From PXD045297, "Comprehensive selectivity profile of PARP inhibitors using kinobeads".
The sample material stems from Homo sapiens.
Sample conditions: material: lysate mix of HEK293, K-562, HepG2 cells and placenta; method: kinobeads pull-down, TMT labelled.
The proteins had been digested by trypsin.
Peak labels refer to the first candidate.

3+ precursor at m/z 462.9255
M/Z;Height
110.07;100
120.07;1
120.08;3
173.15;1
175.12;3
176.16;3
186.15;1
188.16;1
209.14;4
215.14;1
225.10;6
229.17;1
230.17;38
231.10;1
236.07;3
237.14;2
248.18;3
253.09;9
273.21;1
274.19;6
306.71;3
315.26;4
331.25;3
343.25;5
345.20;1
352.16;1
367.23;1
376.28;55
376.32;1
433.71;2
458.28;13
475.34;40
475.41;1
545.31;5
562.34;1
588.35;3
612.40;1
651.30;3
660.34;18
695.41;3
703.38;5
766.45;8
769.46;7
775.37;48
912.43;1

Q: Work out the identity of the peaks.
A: 376.28 (y1); 475.34 (y2); 612.40 (y3); 306.71 (y3^2); 343.25 (b1); 458.28 (b2); 545.31 (b3); 660.34 (b4); 775.37 (b5); 912.43 (b6); 315.26 (a1); 209.14 (int(HV-CO)); 225.10 (int(DH-CO)); 237.14 (int(HV)); 253.09 (int(DH)); 352.16 (int(DHV)); 110.07 (imm(H)); 230.17 (intact tag)

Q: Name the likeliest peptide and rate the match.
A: [TMT6plex]-LDSDDHVK[TMT6plex]
Certainty: 0.99

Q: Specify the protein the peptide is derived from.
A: eIF-2-alpha kinase GCN2 (EIF2AK4, Q9P2K8), residues 856 to 863.

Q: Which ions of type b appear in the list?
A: b1, b2, b3, b4, b5 and b6.

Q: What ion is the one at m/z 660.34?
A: The m/z 660.34 peak is b4, meaning the first 4 residues (LDSD), charge 1+.